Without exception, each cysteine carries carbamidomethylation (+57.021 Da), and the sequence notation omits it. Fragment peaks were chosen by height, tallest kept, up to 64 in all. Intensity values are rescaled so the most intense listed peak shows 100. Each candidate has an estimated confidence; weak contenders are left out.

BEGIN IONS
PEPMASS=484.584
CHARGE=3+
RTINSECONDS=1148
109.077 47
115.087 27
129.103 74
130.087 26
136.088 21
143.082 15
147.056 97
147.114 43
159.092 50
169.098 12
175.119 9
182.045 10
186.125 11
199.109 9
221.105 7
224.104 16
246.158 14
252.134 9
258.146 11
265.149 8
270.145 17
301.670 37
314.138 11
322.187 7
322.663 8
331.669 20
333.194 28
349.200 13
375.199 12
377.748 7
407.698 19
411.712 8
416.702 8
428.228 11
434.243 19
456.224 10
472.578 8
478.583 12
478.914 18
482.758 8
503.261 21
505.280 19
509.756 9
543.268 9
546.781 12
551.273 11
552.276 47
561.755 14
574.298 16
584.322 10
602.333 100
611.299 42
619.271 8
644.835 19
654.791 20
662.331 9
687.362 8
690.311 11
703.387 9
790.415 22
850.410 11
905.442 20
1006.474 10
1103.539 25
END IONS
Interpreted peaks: y5 602.333 | y1-H2O 129.103 | imm(W) 159.092 | y10²⁺ 552.276 | y1 147.114 | y5²⁺ 301.670 | y2 333.194 | y1-NH3 130.087 | y10 1103.539 | y7 790.415 | a1 136.088 | b6²⁺ 331.669 | y8 905.442 | y3 434.243 | y12²⁺ 644.835 | y4 505.280 | precursor-H2O³⁺ iso1 478.914 | int(TPA) 270.145 | b3 349.200 | int(PA) 169.098 | precursor-H2O³⁺ 478.583 | int(PTD) 314.138 | b11-H2O²⁺ 551.273 | int(GK) 186.125 | b8 850.410 | y5-H2O 584.322 | int(PATW) 456.224 | y10-H2O²⁺ 543.268 | y6 703.387 | int(TPA-H2O) 252.134 | b10²⁺ 509.756 | int(PT) 199.109 | b6 662.331 | b5-H2O²⁺ 265.149 | b6-H2O²⁺ 322.663 | b8-H2O²⁺ 416.702 | b2 221.105
Ranked matches:
* [Delta:H(2)C(2)]-HGKPTDSTPATWK 85%
* something else 15%
Share of listed intensity explained: 62%; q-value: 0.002; Neutral mass: 1450.730 Da

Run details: Recorded for this sample: run type: standard; material: synthetic tryptic peptide pool. Peptides were fragmented with HCD and the spectra were recorded on Orbitrap Fusion ETD. Material: synthetic peptides.